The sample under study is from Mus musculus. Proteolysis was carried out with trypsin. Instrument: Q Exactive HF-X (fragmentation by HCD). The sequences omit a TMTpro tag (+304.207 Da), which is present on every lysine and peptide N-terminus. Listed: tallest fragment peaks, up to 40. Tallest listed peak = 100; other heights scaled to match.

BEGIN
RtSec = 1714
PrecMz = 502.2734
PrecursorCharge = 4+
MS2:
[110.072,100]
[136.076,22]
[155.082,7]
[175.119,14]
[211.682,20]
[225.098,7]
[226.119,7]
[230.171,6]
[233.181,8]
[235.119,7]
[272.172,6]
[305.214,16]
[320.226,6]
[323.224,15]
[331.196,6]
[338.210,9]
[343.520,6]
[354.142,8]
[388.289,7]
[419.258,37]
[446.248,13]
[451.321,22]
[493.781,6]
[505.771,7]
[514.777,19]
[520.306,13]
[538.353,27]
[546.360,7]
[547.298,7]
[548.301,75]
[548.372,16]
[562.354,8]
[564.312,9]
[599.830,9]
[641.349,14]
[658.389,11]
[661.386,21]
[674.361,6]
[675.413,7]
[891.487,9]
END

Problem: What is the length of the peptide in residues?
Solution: Residues: 12.

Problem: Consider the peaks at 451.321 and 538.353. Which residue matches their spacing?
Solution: Spacing 87.032 -> serine (S), residue mass 87.032.

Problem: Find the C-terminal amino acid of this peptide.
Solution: That is lysine (K).

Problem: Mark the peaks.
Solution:
* 451.32 = y1 +K
* 538.35 = y2 +S
* 675.41 = y3 +H
* 338.21 = y3^2
* 891.49 = y5 +SE
* 446.25 = y5^2
* 514.78 = y6^2 +H
* 343.52 = y6^3
* 564.31 = y7^2 +V
* 599.83 = y8^2 +A
* 419.26 = b1 +N
* 548.30 = b2 +E
* 661.39 = b3 +L
* 658.39 = y3-NH3
* 505.77 = y6-H2O^2
* 520.31 = a2
* 225.10 = internal-HS
* 354.14 = internal-HSE
* 110.07 = imm H
* 305.21 = tag ion

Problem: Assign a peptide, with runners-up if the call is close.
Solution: {"NELM[Oxidation]AVHSEHSK": "almost certain"}

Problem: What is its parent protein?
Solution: GRIP and coiled-coil domain-containing protein 2 (Gcc2, Q8CHG3), residues 135 to 146.

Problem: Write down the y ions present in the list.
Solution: y1, y2, y3, y5, y6, y7 and y8.